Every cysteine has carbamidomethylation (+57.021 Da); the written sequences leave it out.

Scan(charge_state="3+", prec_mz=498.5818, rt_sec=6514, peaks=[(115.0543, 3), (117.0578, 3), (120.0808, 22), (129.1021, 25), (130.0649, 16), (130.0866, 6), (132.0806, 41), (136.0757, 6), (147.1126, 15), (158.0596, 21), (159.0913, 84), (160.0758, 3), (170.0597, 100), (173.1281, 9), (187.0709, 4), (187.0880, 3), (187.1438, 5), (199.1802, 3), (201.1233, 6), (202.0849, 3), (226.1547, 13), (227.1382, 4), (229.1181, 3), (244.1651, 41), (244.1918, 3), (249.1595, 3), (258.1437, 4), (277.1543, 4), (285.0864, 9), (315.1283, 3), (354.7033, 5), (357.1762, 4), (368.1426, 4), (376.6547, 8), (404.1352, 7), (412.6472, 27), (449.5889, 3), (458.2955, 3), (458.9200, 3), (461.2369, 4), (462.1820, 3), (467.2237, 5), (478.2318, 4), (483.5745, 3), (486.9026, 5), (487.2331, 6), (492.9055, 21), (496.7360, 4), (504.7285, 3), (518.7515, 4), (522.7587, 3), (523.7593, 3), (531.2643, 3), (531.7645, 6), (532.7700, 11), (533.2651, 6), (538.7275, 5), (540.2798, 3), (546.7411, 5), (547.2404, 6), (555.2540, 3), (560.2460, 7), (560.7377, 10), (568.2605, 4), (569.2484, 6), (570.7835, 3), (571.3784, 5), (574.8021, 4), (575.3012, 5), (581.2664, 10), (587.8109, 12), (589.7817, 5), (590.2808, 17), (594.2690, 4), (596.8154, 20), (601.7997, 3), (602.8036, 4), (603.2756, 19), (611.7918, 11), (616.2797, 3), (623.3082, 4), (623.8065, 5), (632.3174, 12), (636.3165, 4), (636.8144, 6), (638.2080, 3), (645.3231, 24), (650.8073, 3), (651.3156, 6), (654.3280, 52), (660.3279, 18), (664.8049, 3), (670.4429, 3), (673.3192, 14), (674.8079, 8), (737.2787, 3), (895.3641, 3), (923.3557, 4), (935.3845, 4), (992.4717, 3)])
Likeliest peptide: WDLQQDVITIPK + a calcium ion in place of two protons (+37.947 Da) (site open)
Est. probability: 90%
From protein: Glyoxal/methylglyoxal reductase (BATR1942_14645, A0ABM5M157); Organism: Bacillus atrophaeus
Fragment annotation:
y1	147.1126
y2	244.1651
y4	458.2955
y5	571.3784
y6	670.4429
y10(2+)	596.8154
y11(2+)	654.3280
b7	923.3557
y1-18	129.1021
y1-17	130.0866
y2-18	226.1547
y2-17	227.1382
y9-18(2+)	531.2643
y9-17(2+)	531.7645
y10-18(2+)	587.8109
y11-18(2+)	645.3231
a7	895.3641
prec-17(3+)	492.9055
internal DLQ	357.1762
W immonium	159.0913

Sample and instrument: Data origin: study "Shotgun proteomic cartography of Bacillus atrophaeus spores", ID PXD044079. Biological source: Bacillus atrophaeus ATCC 9372. Sample conditions: strain: ATCC 9372; material: spores; extract: SDS-PAGE single band, trypsin digest. Proteins were digested with trypsin. These spectra were measured on Q Exactive HF.